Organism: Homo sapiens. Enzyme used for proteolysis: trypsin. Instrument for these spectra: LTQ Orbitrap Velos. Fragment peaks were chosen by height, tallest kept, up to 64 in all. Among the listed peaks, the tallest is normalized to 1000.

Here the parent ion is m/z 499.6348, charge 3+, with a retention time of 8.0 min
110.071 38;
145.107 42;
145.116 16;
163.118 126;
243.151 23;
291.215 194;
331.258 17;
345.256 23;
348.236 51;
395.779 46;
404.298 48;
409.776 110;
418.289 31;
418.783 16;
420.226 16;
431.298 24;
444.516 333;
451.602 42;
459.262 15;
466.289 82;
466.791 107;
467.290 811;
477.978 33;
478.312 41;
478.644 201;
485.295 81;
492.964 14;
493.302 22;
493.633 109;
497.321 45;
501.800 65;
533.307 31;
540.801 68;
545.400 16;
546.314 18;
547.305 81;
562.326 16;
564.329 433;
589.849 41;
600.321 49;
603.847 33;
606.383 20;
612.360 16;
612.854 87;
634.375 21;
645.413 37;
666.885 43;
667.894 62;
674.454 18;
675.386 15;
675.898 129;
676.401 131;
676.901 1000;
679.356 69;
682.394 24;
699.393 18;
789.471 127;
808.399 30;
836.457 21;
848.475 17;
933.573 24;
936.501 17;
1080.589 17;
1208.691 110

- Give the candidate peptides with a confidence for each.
  #1 [iTRAQ4plex]-K[iTRAQ4plex]K[iTRAQ4plex]EDC[Carbamidomethyl]LK[iTRAQ4plex] (prob. 0.99)

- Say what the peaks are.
  291.215 is y1; 404.298 is y2; 564.329 is y3; 679.356 is y4; 808.399 is y5; 1080.589 is y6; 540.801 is y6++; 345.256 is b2++; 409.776 is b3++; 933.573 is b4; 467.290 is b4++; 547.305 is b5++; 603.847 is b6++; 493.633 is precursor-H2O+++

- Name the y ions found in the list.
  y1, y2, y3, y4, y5 and y6.

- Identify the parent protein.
  Protein FAM98B (FAM98B, Q52LJ0), residues 109 to 115.

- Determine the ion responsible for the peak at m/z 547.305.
  m/z 547.305 = b5++; the first 5 residues (KKEDC), charge 2+.

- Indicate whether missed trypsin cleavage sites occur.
  The peptide has 2, after K1 and K2.